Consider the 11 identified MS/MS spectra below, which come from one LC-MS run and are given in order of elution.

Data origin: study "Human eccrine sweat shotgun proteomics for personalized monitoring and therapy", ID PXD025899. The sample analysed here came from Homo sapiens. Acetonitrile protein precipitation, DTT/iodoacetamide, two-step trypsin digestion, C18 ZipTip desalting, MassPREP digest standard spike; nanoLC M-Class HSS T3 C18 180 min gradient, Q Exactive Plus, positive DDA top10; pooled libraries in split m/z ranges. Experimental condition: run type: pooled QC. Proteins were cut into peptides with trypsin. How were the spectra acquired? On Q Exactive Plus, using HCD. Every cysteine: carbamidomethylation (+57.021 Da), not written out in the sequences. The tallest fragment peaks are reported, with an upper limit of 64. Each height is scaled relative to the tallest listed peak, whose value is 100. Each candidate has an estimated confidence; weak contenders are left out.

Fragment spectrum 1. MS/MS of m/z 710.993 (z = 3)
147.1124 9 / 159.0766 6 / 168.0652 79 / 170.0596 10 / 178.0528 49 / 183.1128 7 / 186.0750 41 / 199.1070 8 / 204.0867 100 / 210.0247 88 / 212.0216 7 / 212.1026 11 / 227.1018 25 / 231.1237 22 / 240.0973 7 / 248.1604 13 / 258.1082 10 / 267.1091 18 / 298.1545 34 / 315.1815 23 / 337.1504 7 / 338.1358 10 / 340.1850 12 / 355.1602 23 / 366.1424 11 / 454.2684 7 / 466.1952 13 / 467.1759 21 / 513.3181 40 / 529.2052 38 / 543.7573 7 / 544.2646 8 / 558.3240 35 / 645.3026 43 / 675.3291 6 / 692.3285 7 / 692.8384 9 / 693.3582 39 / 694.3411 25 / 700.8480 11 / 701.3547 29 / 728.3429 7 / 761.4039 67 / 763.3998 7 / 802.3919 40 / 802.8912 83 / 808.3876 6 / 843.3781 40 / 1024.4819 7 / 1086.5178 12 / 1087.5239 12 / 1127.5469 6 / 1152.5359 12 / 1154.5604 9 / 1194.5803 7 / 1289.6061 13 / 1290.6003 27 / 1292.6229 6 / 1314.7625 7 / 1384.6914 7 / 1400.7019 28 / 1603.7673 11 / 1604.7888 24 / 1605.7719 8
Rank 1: WKHEFDPN(+730.26)VTK [90%]
Chemical formula: C93H139N19O38; From protein: Serpin A12 (SERPINA12, Q8IW75); Position in protein: 214-224
Peak assignments: 147.1124 -> y1, 248.1604 -> y2, 558.3240 -> y5, 1086.5178 -> y9, 543.7573 -> y9++, 315.1815 -> b2, 728.3429 -> b5, 843.3781 -> b6, 298.1545 -> b2-NH3, 168.0652 -> HexNAc-2H2O oxonium, 186.0750 -> HexNAc-H2O oxonium, 204.0867 -> HexNAc oxonium, 366.1424 -> HexHexNAc oxonium, 700.8480 -> Y0++, 802.3919 -> Y1++, 1400.7019 -> Y0, 1603.7673 -> Y1, 529.2052 -> internal HEFD, 1087.5239 -> y9 M+1

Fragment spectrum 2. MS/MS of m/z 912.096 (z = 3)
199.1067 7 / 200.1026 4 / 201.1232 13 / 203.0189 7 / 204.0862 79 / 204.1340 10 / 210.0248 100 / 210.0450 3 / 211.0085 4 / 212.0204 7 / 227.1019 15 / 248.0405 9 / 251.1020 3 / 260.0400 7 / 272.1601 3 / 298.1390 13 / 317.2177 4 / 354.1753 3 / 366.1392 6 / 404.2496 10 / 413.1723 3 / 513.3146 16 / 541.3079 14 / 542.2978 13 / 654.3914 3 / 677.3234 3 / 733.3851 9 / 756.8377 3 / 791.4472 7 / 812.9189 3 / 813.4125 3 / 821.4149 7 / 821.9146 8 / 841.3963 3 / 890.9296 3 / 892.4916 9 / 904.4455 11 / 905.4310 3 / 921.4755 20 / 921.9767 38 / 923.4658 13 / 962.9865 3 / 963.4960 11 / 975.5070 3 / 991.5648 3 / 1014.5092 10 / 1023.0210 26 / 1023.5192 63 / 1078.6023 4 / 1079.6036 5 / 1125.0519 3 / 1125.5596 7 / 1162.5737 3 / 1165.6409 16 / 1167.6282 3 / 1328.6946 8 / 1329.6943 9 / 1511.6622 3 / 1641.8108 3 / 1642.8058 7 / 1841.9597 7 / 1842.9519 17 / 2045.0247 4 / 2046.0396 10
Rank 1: TVAQN(+892.32)YSSVTHLHSIGK [90%]
Chemical formula: C114H184N26O51; From protein: Carboxypeptidase M (CPM, P14384); Position in protein: 34-50
Peak assignments: 204.1340 -> y2, 317.2177 -> y3, 404.2496 -> y4, 541.3079 -> y5, 654.3914 -> y6, 791.4472 -> y7, 892.4916 -> y8, 991.5648 -> y9, 1078.6023 -> y10, 1328.6946 -> y12, 821.4149 -> y15++, 201.1232 -> b2, 272.1601 -> b3, 677.3234 -> b6, 204.0862 -> HexNAc oxonium, 366.1392 -> HexHexNAc oxonium, 921.4755 -> Y0++, 1023.0210 -> Y1++, 1841.9597 -> Y0, 2045.0247 -> Y1, 821.9146 -> y15++ M+1, 921.9767 -> Y0++ M+1, 1023.5192 -> Y1++ M+1, 1329.6943 -> y12 M+1

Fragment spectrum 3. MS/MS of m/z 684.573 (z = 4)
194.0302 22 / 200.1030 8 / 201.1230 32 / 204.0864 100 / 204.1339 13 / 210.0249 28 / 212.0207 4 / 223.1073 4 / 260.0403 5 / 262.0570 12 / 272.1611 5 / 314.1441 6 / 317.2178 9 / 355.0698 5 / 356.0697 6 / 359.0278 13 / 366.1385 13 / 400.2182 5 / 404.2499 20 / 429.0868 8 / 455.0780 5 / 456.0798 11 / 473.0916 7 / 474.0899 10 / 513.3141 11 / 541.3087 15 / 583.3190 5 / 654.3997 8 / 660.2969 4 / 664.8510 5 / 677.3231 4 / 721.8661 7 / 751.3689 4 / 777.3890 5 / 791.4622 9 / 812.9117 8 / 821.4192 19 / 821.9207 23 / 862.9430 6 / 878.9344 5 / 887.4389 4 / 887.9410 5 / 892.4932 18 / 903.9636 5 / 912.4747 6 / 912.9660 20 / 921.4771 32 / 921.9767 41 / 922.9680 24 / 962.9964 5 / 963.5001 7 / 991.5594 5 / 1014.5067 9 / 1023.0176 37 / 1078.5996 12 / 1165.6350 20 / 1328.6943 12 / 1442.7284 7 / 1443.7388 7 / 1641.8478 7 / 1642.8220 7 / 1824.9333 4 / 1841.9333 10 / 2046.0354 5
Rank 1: TVAQN(+892.32)YSSVTHLHSIGK isolated at M+1 [90%]
Chemical formula: C114H184N26O51; From protein: Carboxypeptidase M (CPM, P14384); Position in protein: 34-50
Peak assignments: 204.1339 -> y2, 317.2178 -> y3, 404.2499 -> y4, 541.3087 -> y5, 892.4932 -> y8, 991.5594 -> y9, 1078.5996 -> y10, 1165.6350 -> y11, 583.3190 -> y11++, 1328.6943 -> y12, 664.8510 -> y12++, 1442.7284 -> y13, 721.8661 -> y13++, 821.4192 -> y15++, 201.1230 -> b2, 272.1611 -> b3, 400.2182 -> b4, 677.3231 -> b6, 777.3890 -> y14-NH3++, 812.9117 -> y15-NH3++, 660.2969 -> b6-NH3, 204.0864 -> HexNAc oxonium, 366.1385 -> HexHexNAc oxonium, 921.4771 -> Y0++, 1023.0176 -> Y1++, 1841.9333 -> Y0, 200.1030 -> internal AQ, 314.1441 -> internal AQN, 821.9207 -> y15++ M+1, 921.9767 -> Y0++ M+1, 1443.7388 -> y13 M+1

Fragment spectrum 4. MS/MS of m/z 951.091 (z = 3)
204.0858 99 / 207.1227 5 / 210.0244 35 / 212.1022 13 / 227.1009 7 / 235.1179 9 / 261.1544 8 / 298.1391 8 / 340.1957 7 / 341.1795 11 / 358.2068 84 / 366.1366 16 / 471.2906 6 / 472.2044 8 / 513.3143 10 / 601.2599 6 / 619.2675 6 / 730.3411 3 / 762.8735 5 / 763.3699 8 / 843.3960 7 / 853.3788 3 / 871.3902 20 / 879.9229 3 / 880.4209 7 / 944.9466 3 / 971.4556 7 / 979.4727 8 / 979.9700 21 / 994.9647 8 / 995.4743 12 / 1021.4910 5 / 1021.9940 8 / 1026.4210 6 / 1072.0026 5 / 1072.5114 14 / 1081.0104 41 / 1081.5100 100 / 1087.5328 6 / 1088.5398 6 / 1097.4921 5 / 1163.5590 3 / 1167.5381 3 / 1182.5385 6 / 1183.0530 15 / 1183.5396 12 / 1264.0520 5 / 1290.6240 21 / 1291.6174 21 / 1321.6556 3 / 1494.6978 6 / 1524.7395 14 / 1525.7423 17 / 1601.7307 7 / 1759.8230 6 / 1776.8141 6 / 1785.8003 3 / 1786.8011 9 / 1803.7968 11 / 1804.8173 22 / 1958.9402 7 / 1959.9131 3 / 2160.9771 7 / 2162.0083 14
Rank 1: TATESFPHPGFN(+892.32)NSLPNK isolated at M+1 [90%]
Chemical formula: C121H184N26O53; From protein: Kallikrein-11 (KLK11, Q9UBX7); Position in protein: 120-137
Peak assignments: 261.1544 -> y2, 358.2068 -> y3, 471.2906 -> y4, 1321.6556 -> y12, 871.3902 -> b8, 340.1957 -> y3-H2O, 341.1795 -> y3-NH3, 472.2044 -> b5-H2O, 619.2675 -> b6-H2O, 853.3788 -> b8-H2O, 843.3960 -> a8, 204.0858 -> HexNAc oxonium, 366.1366 -> HexHexNAc oxonium, 979.4727 -> Y0++, 1081.0104 -> Y1++, 1182.5385 -> Y2++, 979.9700 -> Y0++ M+1, 1081.5100 -> Y1++ M+1

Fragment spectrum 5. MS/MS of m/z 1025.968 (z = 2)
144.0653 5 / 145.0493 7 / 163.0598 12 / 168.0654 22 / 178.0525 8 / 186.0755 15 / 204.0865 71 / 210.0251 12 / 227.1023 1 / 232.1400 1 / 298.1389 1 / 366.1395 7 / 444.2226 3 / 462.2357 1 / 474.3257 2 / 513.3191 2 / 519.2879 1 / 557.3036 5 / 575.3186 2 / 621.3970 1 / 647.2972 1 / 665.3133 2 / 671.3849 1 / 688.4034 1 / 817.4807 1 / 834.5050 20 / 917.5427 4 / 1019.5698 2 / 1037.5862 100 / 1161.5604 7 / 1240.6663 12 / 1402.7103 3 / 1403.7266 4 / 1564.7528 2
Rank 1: VN(+1216.42)FTILK [90%]
Chemical formula: C86H143N11O45; From protein: Desmocollin-3 (DSC3, Q14574); Position in protein: 391-397
Peak assignments: 474.3257 -> y4, 621.3970 -> y5, 462.2357 -> b4, 575.3186 -> b5, 688.4034 -> b6, 444.2226 -> b4-H2O, 557.3036 -> b5-H2O, 144.0653 -> HexNAc fragment oxonium, 168.0654 -> HexNAc-2H2O oxonium, 186.0755 -> HexNAc-H2O oxonium, 204.0865 -> HexNAc oxonium, 366.1395 -> HexHexNAc oxonium, 834.5050 -> Y0, 1037.5862 -> Y1, 1240.6663 -> Y2, 1402.7103 -> Y3

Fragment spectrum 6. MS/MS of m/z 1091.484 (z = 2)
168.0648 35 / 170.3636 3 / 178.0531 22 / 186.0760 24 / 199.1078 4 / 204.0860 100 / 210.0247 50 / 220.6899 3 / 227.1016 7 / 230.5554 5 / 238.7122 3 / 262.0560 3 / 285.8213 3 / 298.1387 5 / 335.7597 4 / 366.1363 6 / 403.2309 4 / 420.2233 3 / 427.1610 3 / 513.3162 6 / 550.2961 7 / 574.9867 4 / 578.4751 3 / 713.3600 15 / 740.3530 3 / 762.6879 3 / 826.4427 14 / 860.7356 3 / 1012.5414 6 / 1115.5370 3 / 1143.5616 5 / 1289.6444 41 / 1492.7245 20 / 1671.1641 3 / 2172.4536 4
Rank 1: N(+892.32)YSVLYFQQK [90%]
Chemical formula: C95H144N16O42; From protein: Lysosomal Pro-X carboxypeptidase (PRCP, P42785); Position in protein: 47-56
Peak assignments: 403.2309 -> y3, 550.2961 -> y4, 713.3600 -> y5, 826.4427 -> y6, 1012.5414 -> y8, 740.3530 -> b6, 168.0648 -> HexNAc-2H2O oxonium, 186.0760 -> HexNAc-H2O oxonium, 204.0860 -> HexNAc oxonium, 366.1363 -> HexHexNAc oxonium, 1289.6444 -> Y0, 1492.7245 -> Y1

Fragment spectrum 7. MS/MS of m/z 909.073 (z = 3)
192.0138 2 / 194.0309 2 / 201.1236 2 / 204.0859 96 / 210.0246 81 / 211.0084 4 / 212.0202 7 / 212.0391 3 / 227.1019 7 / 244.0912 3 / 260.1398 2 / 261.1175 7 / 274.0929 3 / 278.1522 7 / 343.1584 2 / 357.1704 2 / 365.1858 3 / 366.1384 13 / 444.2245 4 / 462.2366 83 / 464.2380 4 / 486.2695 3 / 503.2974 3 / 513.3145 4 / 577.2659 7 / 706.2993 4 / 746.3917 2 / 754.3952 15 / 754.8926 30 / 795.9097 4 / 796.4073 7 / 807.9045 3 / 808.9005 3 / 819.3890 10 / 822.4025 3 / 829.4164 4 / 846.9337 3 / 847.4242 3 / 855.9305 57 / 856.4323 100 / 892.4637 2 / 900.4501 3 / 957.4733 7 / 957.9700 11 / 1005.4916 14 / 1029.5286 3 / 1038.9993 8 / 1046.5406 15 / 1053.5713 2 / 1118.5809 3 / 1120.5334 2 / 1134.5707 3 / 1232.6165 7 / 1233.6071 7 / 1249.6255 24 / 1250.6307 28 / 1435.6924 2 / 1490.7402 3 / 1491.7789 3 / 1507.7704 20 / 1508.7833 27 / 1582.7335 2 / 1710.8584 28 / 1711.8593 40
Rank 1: KFN(+1216.42)LSVIEDPSMK isolated at M+1 [90%]
Chemical formula: C113H186N18O56S; From protein: Serpin B7 (SERPINB7, O75635); Position in protein: 213-225
Peak assignments: 278.1522 -> y2, 365.1858 -> y3, 462.2366 -> y4, 577.2659 -> y5, 706.2993 -> y6, 819.3890 -> y7, 1005.4916 -> y9, 1118.5809 -> y10, 1232.6165 -> y11, 503.2974 -> b4, 1046.5406 -> b9, 260.1398 -> y2-H2O, 444.2245 -> y4-H2O, 900.4501 -> y8-H2O, 486.2695 -> b4-NH3, 1029.5286 -> b9-NH3, 204.0859 -> HexNAc oxonium, 366.1384 -> HexHexNAc oxonium, 754.3952 -> Y0++, 855.9305 -> Y1++, 957.4733 -> Y2++, 1507.7704 -> Y0, 1710.8584 -> Y1, 201.1236 -> internal LS, 754.8926 -> Y0++ M+1, 856.4323 -> Y1++ M+1, 957.9700 -> Y2++ M+1, 1508.7833 -> Y0 M+1, 1711.8593 -> Y1 M+1

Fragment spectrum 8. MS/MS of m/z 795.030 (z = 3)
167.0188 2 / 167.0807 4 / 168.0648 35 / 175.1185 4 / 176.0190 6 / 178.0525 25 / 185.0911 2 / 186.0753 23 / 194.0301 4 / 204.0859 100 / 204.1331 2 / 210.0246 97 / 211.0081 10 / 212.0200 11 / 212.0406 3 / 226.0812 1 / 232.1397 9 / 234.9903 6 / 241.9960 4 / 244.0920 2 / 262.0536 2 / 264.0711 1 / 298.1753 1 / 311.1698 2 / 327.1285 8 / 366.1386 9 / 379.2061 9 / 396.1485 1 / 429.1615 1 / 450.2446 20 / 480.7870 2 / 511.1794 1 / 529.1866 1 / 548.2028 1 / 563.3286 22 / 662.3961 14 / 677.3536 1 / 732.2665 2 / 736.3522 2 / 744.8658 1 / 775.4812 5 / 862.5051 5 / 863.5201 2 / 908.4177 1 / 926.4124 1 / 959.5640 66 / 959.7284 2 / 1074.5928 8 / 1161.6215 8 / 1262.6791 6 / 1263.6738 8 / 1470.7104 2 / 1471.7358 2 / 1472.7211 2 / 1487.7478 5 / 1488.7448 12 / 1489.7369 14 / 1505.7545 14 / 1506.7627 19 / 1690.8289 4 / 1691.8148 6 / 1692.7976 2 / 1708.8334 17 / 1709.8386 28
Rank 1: ENTSDPSLVIAFGR with an N-glycan of about 876 Da, composition not settled, taking the precursor as the M+1 isotope peak [90%]
Peak assignments: 175.1185 -> y1, 232.1397 -> y2, 379.2061 -> y3, 450.2446 -> y4, 563.3286 -> y5, 662.3961 -> y6, 775.4812 -> y7, 862.5051 -> y8, 959.5640 -> y9, 1074.5928 -> y10, 1161.6215 -> y11, 1262.6791 -> y12, 244.0920 -> b2, 226.0812 -> b2-H2O, 327.1285 -> b3-H2O, 529.1866 -> b5-H2O, 926.4124 -> b9-NH3, 168.0648 -> HexNAc-2H2O oxonium, 186.0753 -> HexNAc-H2O oxonium, 204.0859 -> HexNAc oxonium, 366.1386 -> HexHexNAc oxonium, 1505.7545 -> Y0, 1708.8334 -> Y1, 167.0807 -> internal PS-H2O, 185.0911 -> internal PS, 298.1753 -> internal PSL, 1263.6738 -> y12 M+1, 1506.7627 -> Y0 M+1, 1709.8386 -> Y1 M+1

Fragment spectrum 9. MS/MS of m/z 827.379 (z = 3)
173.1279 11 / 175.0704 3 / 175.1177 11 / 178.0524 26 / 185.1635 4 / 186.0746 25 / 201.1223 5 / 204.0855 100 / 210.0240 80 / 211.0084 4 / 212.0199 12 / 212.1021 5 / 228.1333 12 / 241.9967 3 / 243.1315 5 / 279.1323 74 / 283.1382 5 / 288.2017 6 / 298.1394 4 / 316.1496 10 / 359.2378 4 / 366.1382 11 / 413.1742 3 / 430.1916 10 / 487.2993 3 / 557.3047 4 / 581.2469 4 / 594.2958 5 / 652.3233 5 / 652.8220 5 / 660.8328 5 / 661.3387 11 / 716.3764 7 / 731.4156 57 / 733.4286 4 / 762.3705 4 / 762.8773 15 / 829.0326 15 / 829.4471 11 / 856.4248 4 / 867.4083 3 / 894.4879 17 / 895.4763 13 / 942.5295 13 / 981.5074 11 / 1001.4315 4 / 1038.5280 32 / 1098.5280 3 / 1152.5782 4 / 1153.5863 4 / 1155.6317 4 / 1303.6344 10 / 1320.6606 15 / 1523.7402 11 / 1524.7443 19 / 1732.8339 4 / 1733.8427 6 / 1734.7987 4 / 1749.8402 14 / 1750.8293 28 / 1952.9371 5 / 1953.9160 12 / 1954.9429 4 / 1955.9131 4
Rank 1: SDLNPAN(+730.26)GSYPFQALR [90%]
Chemical formula: C105H162N24O45; From protein: Putative phospholipase B-like 2 (PLBD2, Q8NHP8); Position in protein: 509-524
Peak assignments: 175.1177 -> y1, 288.2017 -> y2, 359.2378 -> y3, 487.2993 -> y4, 731.4156 -> y6, 894.4879 -> y7, 981.5074 -> y8, 1038.5280 -> y9, 1152.5782 -> y10, 1320.6606 -> y12, 660.8328 -> y12++, 316.1496 -> b3, 430.1916 -> b4, 1303.6344 -> y12-NH3, 652.3233 -> y12-NH3++, 298.1394 -> b3-H2O, 581.2469 -> b6-NH3, 1001.4315 -> b10-H2O, 175.0704 -> a2, 186.0746 -> HexNAc-H2O oxonium, 204.0855 -> HexNAc oxonium, 366.1382 -> HexHexNAc oxonium, 1749.8402 -> Y0, 1952.9371 -> Y1, 212.1021 -> internal NP, 228.1333 -> internal LN, 283.1382 -> internal NPA, 557.3047 -> internal PFQAL, 652.8220 -> y12-NH3++ M+1, 1153.5863 -> y10 M+1, 1750.8293 -> Y0 M+1

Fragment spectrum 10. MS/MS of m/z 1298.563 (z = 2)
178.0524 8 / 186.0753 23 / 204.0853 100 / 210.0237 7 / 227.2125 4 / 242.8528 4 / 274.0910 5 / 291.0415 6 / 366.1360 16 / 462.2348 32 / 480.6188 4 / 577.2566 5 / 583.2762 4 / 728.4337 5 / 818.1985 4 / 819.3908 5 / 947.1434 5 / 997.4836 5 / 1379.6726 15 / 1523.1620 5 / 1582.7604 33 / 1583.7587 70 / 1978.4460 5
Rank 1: FN(+1216.42)LSVIEDPSMK [90%]
Chemical formula: C107H174N16O55S; From protein: Serpin B7 (SERPINB7, O75635); Position in protein: 214-225
Peak assignments: 577.2566 -> y5, 819.3908 -> y7, 462.2348 -> b4, 997.4836 -> b9-H2O, 186.0753 -> HexNAc-H2O oxonium, 204.0853 -> HexNAc oxonium, 366.1360 -> HexHexNAc oxonium, 1379.6726 -> Y0, 1582.7604 -> Y1

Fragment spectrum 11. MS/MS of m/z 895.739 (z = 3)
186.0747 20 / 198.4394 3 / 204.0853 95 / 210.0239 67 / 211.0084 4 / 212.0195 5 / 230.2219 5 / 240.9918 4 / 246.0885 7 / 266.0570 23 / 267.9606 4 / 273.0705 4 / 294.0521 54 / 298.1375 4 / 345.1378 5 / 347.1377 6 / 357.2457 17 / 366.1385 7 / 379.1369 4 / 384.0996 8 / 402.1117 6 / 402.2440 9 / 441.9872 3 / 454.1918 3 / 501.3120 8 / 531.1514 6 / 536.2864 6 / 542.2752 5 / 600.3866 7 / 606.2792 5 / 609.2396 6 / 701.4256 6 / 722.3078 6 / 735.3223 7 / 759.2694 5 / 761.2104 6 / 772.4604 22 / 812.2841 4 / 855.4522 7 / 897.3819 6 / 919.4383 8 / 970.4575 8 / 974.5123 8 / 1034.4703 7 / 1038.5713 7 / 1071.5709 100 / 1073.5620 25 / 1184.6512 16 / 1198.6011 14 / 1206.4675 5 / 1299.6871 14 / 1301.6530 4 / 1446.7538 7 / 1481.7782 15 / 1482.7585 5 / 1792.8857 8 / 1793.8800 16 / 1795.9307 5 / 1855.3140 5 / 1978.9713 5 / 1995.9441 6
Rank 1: N(+892.32)MTFDLPSDATVVLNR [90%]
Chemical formula: C111H181N23O51S; From protein: Lysosome-associated membrane glycoprotein 1 (LAMP1, P11279); Position in protein: 62-77
Peak assignments: 402.2440 -> y3, 501.3120 -> y4, 600.3866 -> y5, 701.4256 -> y6, 772.4604 -> y7, 974.5123 -> y9, 1071.5709 -> y10, 536.2864 -> y10++, 1184.6512 -> y11, 1299.6871 -> y12, 1446.7538 -> y13, 246.0885 -> b2, 347.1377 -> b3, 609.2396 -> b5, 722.3078 -> b6, 186.0747 -> HexNAc-H2O oxonium, 204.0853 -> HexNAc oxonium, 366.1385 -> HexHexNAc oxonium, 1792.8857 -> Y0, 1995.9441 -> Y1, 1793.8800 -> Y0 M+1